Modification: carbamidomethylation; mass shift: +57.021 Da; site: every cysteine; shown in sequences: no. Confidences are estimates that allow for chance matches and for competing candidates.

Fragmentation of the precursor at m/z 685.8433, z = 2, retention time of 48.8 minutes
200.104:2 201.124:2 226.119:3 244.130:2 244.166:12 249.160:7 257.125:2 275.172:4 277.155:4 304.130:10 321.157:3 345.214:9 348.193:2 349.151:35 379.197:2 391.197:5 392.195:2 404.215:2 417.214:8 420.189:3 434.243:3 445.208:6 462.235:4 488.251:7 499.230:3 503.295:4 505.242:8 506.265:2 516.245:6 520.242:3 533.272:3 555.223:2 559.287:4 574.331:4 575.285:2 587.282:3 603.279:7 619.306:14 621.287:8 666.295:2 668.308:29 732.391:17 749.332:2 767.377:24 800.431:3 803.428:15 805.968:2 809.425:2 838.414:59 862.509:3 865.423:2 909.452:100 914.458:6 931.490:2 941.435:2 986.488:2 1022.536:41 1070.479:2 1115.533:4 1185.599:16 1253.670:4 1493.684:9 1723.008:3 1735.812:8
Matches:
1) ANYLAAVYCTPK 0.99
Monoisotopic mass: 1369.6700 Da | Error: +1.5 ppm | Matched intensity: 66% | Source protein: DNA mismatch repair protein MutS (mutS, A0A0B7GVD8) | Precursor neutral mass: 1369.672 Da | Residues whose order the peaks leave open: A1-N2, P11-K12
Marked peaks: y2 (244.166); int. YL-CO (249.160); int. YL (277.155); a3 (321.157); y3 (345.214); int. YLA (348.193); b3 (349.151); int. NYL (391.197); a4 (434.243); b4-NH3 (445.208); b4 (462.235); y4 (505.242); b5-NH3 (516.245); b5 (533.272); b6-NH3 (587.282); y5 (668.308); y6 (767.377); y7 (838.414); y8 (909.452); y9 (1022.536); y10 (1185.599)

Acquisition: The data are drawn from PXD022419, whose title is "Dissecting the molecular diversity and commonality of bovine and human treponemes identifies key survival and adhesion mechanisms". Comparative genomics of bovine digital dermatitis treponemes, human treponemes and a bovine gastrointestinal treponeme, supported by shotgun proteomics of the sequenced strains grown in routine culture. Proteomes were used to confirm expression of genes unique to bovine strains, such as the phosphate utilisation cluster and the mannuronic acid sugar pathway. Experimental condition: organism: Treponema phagedenis; material: cell pellet. Protein cleavage by trypsin. Data acquired on Q Exactive.